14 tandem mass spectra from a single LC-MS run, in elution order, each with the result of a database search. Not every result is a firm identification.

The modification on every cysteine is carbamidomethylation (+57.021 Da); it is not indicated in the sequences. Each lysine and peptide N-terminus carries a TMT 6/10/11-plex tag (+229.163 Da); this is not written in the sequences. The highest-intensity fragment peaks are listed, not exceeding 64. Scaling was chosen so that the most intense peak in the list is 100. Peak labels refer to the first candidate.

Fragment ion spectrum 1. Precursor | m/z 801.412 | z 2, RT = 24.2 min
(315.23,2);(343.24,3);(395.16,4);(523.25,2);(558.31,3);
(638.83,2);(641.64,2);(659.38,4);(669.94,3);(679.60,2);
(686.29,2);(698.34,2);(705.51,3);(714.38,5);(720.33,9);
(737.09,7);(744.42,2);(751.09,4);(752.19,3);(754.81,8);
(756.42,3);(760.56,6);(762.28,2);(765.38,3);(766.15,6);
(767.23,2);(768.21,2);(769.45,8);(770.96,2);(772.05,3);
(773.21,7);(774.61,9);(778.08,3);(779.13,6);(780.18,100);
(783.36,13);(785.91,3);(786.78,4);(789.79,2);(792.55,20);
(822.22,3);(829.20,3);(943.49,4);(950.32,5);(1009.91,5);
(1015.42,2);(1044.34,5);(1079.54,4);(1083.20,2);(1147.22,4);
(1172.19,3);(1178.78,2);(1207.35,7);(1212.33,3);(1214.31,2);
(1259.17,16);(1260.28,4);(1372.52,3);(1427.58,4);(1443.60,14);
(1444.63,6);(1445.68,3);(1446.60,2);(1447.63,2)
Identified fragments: {"395.16": "y3", "780.18": "y6", "1044.34": "y8", "1259.17": "y10", "343.24": "b1", "558.31": "b3", "659.38": "b4", "822.22": "b5", "950.32": "b6", "1079.54": "b7", "1207.35": "b8", "1427.58": "b10", "315.23": "a1", "792.55": "precursor-H2O^2+", "1260.28": "y10 13C"}
Sequence: ISQTYQQ(deam)QYGR
Assignment confidence: 95%
Other candidates: ISQTYQ(deam)QQYGR [5%]
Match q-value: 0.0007

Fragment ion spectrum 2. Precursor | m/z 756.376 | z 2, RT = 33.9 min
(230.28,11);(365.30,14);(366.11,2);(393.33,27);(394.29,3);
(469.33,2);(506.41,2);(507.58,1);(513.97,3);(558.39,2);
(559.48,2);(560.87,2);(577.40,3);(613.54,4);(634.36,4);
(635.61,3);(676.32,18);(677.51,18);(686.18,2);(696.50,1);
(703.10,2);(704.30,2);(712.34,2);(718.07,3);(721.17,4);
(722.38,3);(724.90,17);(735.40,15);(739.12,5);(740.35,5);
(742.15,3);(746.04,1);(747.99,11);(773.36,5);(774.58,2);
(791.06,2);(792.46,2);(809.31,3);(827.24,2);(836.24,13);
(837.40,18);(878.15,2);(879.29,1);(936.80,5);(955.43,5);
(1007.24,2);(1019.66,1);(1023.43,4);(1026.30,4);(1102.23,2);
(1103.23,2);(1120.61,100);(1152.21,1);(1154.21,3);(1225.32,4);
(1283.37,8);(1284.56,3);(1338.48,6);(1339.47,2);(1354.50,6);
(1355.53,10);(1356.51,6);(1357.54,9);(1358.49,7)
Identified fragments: {"676.32": "y5", "393.33": "b1", "506.41": "b2", "634.36": "b3", "836.24": "b5", "773.36": "y6-H2O", "365.30": "a1", "394.29": "b1 13C"}
Sequence: YLQSN(deam)SNNWR
Assignment confidence: 95%
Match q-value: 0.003

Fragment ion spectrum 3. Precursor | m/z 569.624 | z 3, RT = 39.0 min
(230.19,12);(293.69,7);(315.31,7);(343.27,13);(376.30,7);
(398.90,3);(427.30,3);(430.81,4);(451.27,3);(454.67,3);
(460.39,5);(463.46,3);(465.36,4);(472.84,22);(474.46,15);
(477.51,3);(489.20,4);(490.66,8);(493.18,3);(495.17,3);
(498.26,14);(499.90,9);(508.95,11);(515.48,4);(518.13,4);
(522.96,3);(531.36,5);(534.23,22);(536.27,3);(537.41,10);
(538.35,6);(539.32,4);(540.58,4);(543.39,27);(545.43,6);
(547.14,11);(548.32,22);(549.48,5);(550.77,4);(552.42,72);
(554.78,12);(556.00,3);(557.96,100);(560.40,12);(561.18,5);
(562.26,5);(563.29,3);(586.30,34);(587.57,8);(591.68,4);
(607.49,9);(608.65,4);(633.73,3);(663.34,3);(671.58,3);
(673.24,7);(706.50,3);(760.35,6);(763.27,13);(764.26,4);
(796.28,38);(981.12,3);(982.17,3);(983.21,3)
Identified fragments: {"489.20": "y4", "586.30": "y5", "673.24": "y6", "760.35": "y7", "472.84": "y9^2+", "706.50": "b4", "763.27": "b5", "474.46": "b7^2+", "508.95": "b8-H2O^2+", "552.42": "b9-H2O^2+", "764.26": "b5 13C"}
Sequence: FLTN(deam)GPSSSPGQER
Assignment confidence: 90%
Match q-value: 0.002

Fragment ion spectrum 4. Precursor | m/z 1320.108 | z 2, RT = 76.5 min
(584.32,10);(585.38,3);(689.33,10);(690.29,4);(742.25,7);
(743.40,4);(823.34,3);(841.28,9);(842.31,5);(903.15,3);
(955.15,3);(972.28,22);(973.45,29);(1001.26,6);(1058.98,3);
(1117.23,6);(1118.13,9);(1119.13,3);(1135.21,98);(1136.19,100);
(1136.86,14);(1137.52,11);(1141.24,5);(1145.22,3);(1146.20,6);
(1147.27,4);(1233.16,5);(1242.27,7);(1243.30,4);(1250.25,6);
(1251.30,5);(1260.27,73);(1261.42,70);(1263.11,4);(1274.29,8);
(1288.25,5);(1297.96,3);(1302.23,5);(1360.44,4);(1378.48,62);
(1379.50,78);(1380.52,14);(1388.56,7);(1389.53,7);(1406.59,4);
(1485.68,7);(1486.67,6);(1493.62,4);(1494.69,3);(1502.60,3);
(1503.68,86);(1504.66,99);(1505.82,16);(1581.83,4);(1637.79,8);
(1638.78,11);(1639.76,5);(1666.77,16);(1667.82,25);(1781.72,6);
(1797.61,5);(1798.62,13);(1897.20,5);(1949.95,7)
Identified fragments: {"689.33": "y5", "972.28": "y8", "1135.21": "y9", "1378.48": "y12", "1493.62": "y13", "1637.79": "y15", "1797.61": "y16", "584.32": "b4", "742.25": "b6", "841.28": "b7", "1001.26": "b8", "1260.27": "b11", "1388.56": "b13", "1503.68": "b14", "1666.77": "b15", "1949.95": "b18", "823.34": "b7-H2O", "1485.68": "b14-H2O", "973.45": "a8", "1638.78": "a15", "585.38": "b4 13C", "690.29": "y5 13C", "743.40": "b6 13C", "842.31": "b7 13C", "1261.42": "b11 13C", "1389.53": "b13 13C", "1486.67": "b14-H2O 13C", "1494.69": "y13 13C", "1504.66": "b14 13C"}
Sequence: GAPEGTVCGSDGADYPGECQLLR selected as M+1
Assignment confidence: 90%
Other candidates: GAPEGTVCGSDGADYPGECQ(deam)LLR [10%]
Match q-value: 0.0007

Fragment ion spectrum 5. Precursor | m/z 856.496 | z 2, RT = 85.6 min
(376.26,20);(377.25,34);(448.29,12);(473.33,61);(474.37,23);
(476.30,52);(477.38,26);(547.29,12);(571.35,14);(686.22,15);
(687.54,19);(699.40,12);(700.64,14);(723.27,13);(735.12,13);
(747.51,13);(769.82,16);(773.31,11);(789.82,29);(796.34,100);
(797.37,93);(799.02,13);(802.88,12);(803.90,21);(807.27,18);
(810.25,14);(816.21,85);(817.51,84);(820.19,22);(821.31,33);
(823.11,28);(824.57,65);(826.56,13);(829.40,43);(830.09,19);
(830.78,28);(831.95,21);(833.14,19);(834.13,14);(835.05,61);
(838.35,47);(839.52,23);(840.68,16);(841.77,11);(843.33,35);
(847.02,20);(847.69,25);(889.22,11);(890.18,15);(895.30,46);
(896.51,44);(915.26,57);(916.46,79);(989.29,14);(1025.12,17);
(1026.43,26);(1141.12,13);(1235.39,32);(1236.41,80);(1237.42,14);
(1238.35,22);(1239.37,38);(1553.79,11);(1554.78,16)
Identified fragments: {"376.26": "y1", "473.33": "y2", "699.40": "y4", "796.34": "y5", "895.30": "y6", "1235.39": "y9", "377.25": "b1", "476.30": "b2", "816.21": "b5", "915.26": "b6", "1238.35": "b9", "448.29": "a2 or y6^2+", "847.02": "precursor-H2O^2+", "474.37": "y2 13C"}
Sequence: FVPQDVPPEPK selected as M+1
Assignment confidence: 98%
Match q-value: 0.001

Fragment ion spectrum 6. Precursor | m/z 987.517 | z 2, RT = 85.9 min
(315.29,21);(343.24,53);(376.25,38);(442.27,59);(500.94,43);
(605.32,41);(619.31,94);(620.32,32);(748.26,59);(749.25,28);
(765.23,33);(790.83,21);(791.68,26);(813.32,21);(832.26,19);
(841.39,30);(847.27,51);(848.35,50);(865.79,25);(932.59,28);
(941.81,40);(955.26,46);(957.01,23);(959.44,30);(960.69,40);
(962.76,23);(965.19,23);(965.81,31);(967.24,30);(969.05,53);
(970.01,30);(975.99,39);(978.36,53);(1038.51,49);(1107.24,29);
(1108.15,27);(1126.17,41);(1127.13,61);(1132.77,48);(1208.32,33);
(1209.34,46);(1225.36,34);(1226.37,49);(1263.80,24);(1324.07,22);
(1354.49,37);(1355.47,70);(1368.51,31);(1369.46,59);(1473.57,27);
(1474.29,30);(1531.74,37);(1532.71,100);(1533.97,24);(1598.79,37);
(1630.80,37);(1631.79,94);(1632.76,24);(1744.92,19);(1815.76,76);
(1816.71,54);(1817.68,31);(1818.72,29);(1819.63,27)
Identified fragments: {"376.25": "y1", "619.31": "y4", "748.26": "y5", "847.27": "y6", "1368.51": "y10", "1531.74": "y11", "1630.80": "y12", "343.24": "b1", "442.27": "b2", "605.32": "b3", "765.23": "b4", "1354.49": "b9", "959.44": "y7-NH3", "315.29": "a1", "620.32": "y4 13C", "749.25": "y5 13C"}
Sequence: IVYCTMEVEGGEK selected as M+1
Assignment confidence: 90%
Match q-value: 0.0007

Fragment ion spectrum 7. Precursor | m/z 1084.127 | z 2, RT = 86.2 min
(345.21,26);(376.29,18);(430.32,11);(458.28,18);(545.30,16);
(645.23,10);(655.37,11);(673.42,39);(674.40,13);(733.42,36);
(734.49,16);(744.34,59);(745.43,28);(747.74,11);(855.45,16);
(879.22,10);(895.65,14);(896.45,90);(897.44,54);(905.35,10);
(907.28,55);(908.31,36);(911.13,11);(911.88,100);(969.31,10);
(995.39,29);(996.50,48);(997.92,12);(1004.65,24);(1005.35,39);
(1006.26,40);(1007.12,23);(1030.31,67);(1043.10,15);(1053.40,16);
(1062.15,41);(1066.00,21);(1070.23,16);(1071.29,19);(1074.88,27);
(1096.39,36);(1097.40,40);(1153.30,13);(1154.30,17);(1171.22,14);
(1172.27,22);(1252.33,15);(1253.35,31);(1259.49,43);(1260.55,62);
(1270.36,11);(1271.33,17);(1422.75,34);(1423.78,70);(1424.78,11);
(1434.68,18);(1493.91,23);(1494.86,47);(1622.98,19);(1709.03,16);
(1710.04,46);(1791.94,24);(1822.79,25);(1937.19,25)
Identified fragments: {"376.29": "y1", "733.42": "y2", "896.45": "y3", "995.39": "y4", "1096.39": "y5", "1259.49": "y6", "1422.75": "y7", "1493.91": "y8", "747.74": "y8^2+", "1709.03": "y10", "911.88": "y11^2+", "345.21": "b1", "458.28": "b2", "545.30": "b3", "673.42": "b4", "744.34": "b5", "907.28": "b6", "1070.23": "b7", "1171.22": "b8", "1270.36": "b9", "655.37": "b4-H2O", "1053.40": "b7-NH3", "1153.30": "b8-H2O", "1154.30": "b8-NH3", "430.32": "a2", "645.23": "a4", "674.40": "b4 13C", "734.49": "y2 13C", "745.43": "b5 13C", "897.44": "y3 13C", "908.31": "b6 13C"}
Sequence: DISQAYYTVYKK selected as M+1
Assignment confidence: 90%
Other candidates: DISQ(deam)AYYTVYKK [10%]
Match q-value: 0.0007

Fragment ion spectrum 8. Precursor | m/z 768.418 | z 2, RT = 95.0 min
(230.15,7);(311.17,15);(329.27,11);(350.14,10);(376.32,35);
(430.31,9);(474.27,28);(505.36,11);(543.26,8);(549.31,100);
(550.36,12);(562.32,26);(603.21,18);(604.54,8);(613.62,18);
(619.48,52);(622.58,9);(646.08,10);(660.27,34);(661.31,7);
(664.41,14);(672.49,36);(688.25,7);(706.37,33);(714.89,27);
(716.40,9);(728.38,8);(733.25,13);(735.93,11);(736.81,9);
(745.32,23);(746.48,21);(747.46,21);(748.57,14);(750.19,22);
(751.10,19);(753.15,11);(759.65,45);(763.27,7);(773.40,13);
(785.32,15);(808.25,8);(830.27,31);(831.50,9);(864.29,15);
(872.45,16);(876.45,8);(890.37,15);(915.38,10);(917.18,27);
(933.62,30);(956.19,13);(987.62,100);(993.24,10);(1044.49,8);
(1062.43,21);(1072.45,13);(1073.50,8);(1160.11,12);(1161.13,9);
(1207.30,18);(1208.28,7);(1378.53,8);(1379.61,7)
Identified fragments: {"549.31": "y5", "664.41": "y6", "376.32": "y7^2+", "864.29": "y8", "993.24": "y9", "1207.30": "y11", "604.54": "y11^2+", "329.27": "b1", "430.31": "b2", "543.26": "b3", "672.49": "b4", "785.32": "b5", "872.45": "b6", "987.62": "b7", "1044.49": "b8", "474.27": "y4-H2O", "733.25": "y7-H2O", "759.65": "precursor-H2O^2+", "550.36": "y5 13C", "1208.28": "y11 13C"}
Sequence: VTLELSN(deam)GSMVR
Assignment confidence: 99%
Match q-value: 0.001

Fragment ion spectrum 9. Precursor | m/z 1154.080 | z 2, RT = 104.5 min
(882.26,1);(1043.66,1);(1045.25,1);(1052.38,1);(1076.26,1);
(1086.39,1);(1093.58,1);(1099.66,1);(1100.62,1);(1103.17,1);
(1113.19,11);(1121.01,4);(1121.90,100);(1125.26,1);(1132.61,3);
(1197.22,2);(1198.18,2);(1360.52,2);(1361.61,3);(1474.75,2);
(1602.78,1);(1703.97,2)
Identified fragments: {"1360.52": "y12"}
Sequence: M(ox)NLTQLYGSNTAGYIVCR selected as M+1
Assignment confidence: 50%
Other candidates: M(ox)NLTQLYGSN(deam)TAGYIVCR [10%]; EITDNM(ox)SNGGPQLIFNGRV [5%]

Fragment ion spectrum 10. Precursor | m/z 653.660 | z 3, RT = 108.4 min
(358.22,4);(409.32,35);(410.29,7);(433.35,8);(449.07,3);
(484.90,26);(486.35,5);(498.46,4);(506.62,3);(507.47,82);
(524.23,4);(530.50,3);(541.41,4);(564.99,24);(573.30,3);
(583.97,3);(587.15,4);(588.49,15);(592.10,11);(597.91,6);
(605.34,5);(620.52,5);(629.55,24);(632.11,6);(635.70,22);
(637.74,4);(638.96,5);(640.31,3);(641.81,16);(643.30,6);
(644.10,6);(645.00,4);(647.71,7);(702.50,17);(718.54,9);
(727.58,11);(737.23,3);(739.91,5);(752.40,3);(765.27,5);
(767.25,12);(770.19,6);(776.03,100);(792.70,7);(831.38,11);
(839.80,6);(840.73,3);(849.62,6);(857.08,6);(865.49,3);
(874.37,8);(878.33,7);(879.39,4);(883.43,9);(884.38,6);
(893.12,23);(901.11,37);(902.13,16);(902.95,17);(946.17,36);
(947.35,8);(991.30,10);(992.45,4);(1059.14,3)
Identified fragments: {"409.32": "y3", "524.23": "y4", "765.27": "y6", "564.99": "y9^2+", "629.55": "y10^2+", "358.22": "b1", "486.35": "b2", "573.30": "b3", "702.50": "b4", "831.38": "b5", "484.90": "b6^2+", "718.54": "b10^2+", "776.03": "b11^2+", "893.12": "b13^2+", "410.29": "y3 13C"}
Sequence: QQSEEDLLLQDFSR with a sodium ion in place of a proton (+21.982 Da); the site is not settled
Assignment confidence: 90%

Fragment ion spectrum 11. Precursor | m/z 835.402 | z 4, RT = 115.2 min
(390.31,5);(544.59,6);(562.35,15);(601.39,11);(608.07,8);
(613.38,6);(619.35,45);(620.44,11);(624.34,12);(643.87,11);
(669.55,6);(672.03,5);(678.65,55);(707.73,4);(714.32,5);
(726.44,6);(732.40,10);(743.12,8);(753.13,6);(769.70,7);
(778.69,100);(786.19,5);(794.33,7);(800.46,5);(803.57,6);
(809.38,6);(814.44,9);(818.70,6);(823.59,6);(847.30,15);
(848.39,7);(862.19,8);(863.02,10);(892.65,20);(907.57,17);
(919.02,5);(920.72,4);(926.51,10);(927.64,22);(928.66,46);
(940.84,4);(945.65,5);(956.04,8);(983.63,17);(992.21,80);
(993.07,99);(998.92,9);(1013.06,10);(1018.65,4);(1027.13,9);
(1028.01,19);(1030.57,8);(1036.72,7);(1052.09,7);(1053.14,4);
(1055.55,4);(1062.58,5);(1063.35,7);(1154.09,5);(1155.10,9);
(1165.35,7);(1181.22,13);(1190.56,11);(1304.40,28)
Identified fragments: {"390.31": "y4", "562.35": "y6", "619.35": "y7", "732.40": "y8", "847.30": "y9", "678.65": "y15^2+", "743.12": "y16^2+", "892.65": "y19^2+", "998.92": "y21^2+", "613.38": "b4", "726.44": "b5", "778.69": "b13^2+", "992.21": "b17^2+", "1304.40": "b24^2+", "714.32": "y8-H2O", "1030.57": "y11-NH3", "823.59": "b6-H2O", "983.63": "b17-H2O^2+", "1181.22": "b22-H2O^2+", "601.39": "y13^2+ or y7-H2O", "620.44": "y7 13C", "848.39": "y9 13C"}
Sequence: LQAALDDEEAGGRPAMEPGN(-nh3)GSLDLGGDSAGR
Assignment confidence: 50%

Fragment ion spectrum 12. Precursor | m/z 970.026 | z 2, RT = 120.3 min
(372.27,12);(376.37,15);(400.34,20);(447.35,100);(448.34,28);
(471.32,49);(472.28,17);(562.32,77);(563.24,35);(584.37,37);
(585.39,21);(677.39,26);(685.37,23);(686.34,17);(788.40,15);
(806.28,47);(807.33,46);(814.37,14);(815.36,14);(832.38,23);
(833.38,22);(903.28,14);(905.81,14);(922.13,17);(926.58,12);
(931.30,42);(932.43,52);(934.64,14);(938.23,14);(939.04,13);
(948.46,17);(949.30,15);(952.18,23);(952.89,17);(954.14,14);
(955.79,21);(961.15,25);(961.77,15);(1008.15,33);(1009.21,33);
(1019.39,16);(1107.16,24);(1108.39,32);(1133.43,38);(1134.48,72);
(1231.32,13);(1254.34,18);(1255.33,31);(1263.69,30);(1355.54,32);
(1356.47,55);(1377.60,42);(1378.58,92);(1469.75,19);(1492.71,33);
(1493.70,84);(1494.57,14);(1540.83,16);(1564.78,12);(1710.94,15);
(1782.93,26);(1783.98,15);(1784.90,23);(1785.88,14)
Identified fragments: {"376.37": "y1", "447.35": "y2", "562.32": "y3", "677.39": "y4", "806.28": "y5", "1008.15": "y7", "1254.34": "y9", "1355.54": "y10", "400.34": "b2", "471.32": "b3", "584.37": "b4", "685.37": "b5", "832.38": "b6", "931.30": "b7", "1133.43": "b9", "1377.60": "b11", "1492.71": "b12", "788.40": "y5-H2O", "903.28": "y6-H2O", "814.37": "b6-H2O", "372.27": "a2", "961.15": "precursor-H2O^2+", "961.77": "precursor-NH3^2+", "448.34": "y2 13C", "472.28": "b3 13C", "563.24": "y3 13C"}
Sequence: GLAITFVSDEN(deam)DAK
Assignment confidence: 99%
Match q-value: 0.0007

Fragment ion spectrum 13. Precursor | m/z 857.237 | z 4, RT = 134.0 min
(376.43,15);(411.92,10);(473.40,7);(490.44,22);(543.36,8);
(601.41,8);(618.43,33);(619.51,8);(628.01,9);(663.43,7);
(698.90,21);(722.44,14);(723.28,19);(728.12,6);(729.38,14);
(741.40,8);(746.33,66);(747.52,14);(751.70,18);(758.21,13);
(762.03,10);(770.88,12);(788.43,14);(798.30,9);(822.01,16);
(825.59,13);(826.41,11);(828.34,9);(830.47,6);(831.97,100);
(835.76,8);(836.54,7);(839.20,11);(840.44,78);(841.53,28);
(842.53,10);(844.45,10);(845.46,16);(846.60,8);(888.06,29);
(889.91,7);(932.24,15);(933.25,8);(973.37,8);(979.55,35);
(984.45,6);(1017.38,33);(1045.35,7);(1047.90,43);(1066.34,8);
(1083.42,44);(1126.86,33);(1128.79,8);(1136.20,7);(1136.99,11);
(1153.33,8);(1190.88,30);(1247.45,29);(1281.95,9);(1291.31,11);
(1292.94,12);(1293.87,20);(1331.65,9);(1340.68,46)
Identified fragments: {"376.43": "y1", "490.44": "y2", "618.43": "y3", "746.33": "y4", "845.46": "y5", "1045.35": "y7", "1331.65": "y10", "1136.99": "y16^2+", "758.21": "y16^3+", "830.47": "y18^3+", "543.36": "b3", "741.40": "b5", "840.44": "b6", "1047.90": "b15^2+", "1083.42": "b16^2+", "1126.86": "b17^2+", "1190.88": "b18^2+", "1247.45": "b19^2+", "1340.68": "b21^2+", "473.40": "y2-NH3", "601.41": "y3-NH3", "729.38": "y4-NH3", "828.34": "y5-NH3", "619.51": "y3 13C", "747.52": "y4 13C", "841.53": "b6 13C", "846.60": "y5 13C"}
Sequence: TVLPTVPESPEEEVKASQLSVQQNK selected as M+1
Assignment confidence: 98%
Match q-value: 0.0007

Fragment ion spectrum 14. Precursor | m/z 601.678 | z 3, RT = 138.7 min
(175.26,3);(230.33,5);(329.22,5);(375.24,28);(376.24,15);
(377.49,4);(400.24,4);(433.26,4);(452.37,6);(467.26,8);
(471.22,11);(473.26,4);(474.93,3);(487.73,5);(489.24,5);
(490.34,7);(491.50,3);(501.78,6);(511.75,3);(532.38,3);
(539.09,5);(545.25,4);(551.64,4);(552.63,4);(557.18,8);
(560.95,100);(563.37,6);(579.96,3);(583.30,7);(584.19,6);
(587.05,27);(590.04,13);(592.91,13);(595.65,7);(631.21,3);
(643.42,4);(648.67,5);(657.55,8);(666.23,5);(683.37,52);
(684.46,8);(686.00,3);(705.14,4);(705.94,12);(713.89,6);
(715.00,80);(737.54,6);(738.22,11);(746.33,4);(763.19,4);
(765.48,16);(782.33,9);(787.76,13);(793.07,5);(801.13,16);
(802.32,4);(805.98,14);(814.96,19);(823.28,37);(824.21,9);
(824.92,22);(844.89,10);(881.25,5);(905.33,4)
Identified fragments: nothing assigned
Sequence: not identified

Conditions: The sample material stems from Homo sapiens. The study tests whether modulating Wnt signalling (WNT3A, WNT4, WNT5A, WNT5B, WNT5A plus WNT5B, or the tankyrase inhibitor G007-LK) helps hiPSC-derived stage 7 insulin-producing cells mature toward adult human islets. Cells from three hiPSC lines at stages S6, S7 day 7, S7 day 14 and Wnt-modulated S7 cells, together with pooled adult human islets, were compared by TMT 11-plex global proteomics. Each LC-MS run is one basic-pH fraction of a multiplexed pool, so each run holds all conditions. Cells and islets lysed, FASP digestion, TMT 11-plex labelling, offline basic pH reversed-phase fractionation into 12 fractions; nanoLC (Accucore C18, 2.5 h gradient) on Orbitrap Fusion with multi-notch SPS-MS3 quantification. Conditions of this sample: run type: fraction series; material: hiPSC-derived pancreatic endocrine cells and adult pancreatic islets (mixed in TMT pool); extract: basic pH reversed-phase peptide fraction. Peptides were produced with trypsin as the protease. Instrument = Orbitrap Fusion; fragmentation = CID. Expect fragment mass errors of up to 0.5 m/z.